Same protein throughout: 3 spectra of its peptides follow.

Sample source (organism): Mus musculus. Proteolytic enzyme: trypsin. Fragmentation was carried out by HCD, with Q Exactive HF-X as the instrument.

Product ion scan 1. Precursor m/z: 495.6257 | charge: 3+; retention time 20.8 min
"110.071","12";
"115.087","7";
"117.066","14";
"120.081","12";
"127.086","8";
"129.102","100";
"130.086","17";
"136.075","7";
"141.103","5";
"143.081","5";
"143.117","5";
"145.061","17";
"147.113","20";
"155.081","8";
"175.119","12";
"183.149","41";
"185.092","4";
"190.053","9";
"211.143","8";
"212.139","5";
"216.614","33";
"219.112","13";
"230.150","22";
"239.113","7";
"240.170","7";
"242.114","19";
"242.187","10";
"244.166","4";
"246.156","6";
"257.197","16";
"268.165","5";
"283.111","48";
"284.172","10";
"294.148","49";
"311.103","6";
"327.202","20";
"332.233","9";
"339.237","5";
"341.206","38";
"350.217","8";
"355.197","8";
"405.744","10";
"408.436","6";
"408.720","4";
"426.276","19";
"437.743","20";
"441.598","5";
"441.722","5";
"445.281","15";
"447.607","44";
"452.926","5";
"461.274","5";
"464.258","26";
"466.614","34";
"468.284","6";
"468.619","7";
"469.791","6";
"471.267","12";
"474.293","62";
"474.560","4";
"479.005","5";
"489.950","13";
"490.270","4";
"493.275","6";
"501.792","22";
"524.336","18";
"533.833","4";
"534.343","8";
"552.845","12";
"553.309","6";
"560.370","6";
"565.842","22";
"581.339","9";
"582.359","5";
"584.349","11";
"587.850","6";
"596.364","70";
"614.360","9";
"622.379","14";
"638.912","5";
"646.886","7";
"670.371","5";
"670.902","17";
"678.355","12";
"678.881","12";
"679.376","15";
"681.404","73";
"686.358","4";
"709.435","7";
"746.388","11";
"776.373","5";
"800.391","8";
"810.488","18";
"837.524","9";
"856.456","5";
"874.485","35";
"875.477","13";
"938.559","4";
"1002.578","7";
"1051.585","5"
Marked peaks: a2 117.066 | y1-H2O 129.102 | y1-NH3 130.086 | b2 145.061 | y1 147.113 | y2-CH4SO 230.150 | b3 242.114 | internal GPI 268.165 | y2 294.148 | a4 327.202 | internal PIK 339.237 | b4 355.197 | y7-CH4SO++ 405.744 | y7++ 437.743 | y11+++ 447.607 | y12+++ 466.614 | y8-CH4SO++ 469.791 | precursor-CH4SO+++ 474.293 | precursor-NH3+++ 489.950 | y8-NH3++ 493.275 | y8++ 501.792 | y9++ 565.842 | internal PVLRD 581.339 | b11-NH3++ 587.850 | b11++ 596.364 | y5-CH4SO 614.360 | y10++ 622.379 | y11-CH4SO++ 638.912 | y11++ 670.902 | y5 678.355 | y7-CH4SO 810.488 | y7 874.485 | y8 1002.578
Best hit: SGPIKKPVLRDM[Oxidation]K
Est. probability: 99%

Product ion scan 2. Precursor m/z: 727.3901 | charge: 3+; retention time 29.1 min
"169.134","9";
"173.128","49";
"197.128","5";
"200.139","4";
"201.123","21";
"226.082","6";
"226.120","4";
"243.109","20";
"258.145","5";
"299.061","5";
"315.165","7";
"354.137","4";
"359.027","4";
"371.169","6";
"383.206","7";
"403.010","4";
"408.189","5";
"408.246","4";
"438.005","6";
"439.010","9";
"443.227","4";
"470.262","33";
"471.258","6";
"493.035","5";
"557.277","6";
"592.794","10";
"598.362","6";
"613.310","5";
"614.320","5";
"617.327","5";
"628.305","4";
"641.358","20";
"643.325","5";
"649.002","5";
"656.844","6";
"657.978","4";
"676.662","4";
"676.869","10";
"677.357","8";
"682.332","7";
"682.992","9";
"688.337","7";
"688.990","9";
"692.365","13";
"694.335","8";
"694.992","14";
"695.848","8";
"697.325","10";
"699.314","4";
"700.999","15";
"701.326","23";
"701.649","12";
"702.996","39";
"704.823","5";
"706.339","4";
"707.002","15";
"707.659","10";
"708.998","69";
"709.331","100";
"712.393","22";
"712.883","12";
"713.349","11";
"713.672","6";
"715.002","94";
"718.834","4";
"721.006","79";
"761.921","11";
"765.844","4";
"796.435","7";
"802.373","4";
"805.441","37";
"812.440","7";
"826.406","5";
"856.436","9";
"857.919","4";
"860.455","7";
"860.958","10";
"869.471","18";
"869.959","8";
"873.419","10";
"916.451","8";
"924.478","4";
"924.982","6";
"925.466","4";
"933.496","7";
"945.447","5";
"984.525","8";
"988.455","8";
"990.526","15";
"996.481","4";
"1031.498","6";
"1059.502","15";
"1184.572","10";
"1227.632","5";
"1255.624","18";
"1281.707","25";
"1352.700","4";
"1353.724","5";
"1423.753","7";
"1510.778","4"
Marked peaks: a2 173.128 | b2 201.123 | y2-H2O 258.145 | b3 315.165 | internal NQQ 371.169 | b4 443.227 | y4 470.262 | y5 598.362 | y11++ 641.358 | y12++ 676.869 | y13++ 712.393 | y14++ 761.921 | y15-H2O++ 796.435 | y15++ 805.441 | y7 856.436 | y16-H2O++ 860.455 | y16-NH3++ 860.958 | y16++ 869.471 | y17-NH3++ 924.982 | y17++ 933.496 | y8 984.525 | y18++ 990.526 | y11 1281.707 | y13 1423.753
Best hit: TVNQQSVAAPTVKEEKPPEK
Est. probability: 99%

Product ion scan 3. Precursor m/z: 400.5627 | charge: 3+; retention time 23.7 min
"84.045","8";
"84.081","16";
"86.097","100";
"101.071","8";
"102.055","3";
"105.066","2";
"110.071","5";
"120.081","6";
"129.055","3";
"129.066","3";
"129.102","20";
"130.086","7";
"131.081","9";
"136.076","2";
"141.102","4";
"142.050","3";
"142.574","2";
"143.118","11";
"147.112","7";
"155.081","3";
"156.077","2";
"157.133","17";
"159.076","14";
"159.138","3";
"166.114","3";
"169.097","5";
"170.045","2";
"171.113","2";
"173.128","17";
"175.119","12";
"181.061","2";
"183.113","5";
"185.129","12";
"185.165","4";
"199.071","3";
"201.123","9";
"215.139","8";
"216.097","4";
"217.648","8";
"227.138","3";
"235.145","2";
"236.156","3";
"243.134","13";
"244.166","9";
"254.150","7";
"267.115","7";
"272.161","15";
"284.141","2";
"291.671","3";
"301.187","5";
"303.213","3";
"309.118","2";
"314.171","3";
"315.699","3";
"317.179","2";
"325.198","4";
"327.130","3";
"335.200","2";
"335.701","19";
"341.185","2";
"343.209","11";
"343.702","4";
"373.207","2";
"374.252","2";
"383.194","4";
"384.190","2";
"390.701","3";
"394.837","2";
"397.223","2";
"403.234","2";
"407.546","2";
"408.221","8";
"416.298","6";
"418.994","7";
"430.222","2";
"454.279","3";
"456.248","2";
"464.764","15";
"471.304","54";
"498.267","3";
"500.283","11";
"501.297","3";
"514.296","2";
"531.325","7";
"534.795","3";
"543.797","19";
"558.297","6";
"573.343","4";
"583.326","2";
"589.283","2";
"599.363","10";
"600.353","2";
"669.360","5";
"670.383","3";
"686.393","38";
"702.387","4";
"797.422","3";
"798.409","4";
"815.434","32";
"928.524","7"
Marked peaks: Imm-E-H2O 84.045 | Imm-K-NH3 84.081 | Imm-L/I 86.097 | Imm-Q 101.071 | Imm-E 102.055 | y1-H2O 129.102 | y1-NH3 130.086 | internal SA-CO 131.081 | internal PA-CO 141.102 | y1 147.112 | internal AL-CO 157.133 | internal SA 159.076 | internal PA 169.097 | a2 173.128 | b2-H2O 183.113 | internal AL 185.129 | b2 201.123 | internal LE-CO 215.139 | internal SQ 216.097 | y4++ 236.156 | internal LE 243.134 | a3 244.166 | b3-H2O 254.150 | b3 272.161 | y5-NH3++ 291.671 | y2 303.213 | internal ALE 314.171 | internal PAR 325.198 | y6++ 343.702 | y3 374.252 | internal SQPA 384.190 | y7++ 408.221 | y4-NH3 454.279 | y8-NH3++ 456.248 | y8++ 464.764 | y4 471.304 | y9++ 500.283 | b5 514.296 | y10-H2O++ 534.795 | y10++ 543.797 | y5 599.363 | y6-NH3 669.360 | y6 686.393 | y7-H2O 797.422 | y7-NH3 798.409 | y7 815.434 | y8 928.524
Best hit: ISALESQPARK
Est. probability: 99%

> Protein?
Protein PRRC2C (Prrc2c, Q3TLH4).